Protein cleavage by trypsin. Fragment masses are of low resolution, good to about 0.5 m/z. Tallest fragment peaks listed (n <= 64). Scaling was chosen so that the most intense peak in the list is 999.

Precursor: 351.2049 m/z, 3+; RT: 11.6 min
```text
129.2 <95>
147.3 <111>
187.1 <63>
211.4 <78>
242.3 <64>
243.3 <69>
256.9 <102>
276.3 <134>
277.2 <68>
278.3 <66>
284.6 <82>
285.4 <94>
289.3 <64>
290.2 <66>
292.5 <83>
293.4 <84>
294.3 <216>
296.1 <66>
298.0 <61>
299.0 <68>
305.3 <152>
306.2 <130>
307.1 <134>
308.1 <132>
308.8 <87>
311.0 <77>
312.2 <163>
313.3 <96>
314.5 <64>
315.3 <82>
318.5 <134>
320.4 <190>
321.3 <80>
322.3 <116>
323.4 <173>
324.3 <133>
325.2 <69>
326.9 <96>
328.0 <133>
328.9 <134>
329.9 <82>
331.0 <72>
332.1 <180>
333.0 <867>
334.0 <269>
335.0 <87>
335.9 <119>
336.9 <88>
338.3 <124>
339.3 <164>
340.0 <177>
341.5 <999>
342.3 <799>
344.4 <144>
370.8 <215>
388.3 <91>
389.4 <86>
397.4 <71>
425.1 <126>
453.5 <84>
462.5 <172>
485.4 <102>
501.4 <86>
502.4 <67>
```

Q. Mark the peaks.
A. 388.3 y3, 501.4 y4, 294.3 b2, 333.0 b5^2, 453.5 b7^2

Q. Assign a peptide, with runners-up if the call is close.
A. RHQELLQK, probability 98%

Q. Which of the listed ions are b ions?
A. b2, b5 and b7.

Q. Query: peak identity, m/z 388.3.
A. m/z 388.3 is identified as y3, representing the last 3 residues (LQK), charge 1+.

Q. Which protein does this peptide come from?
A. Inner centromere protein (INCENP, Q9NQS7), residues 659 to 666.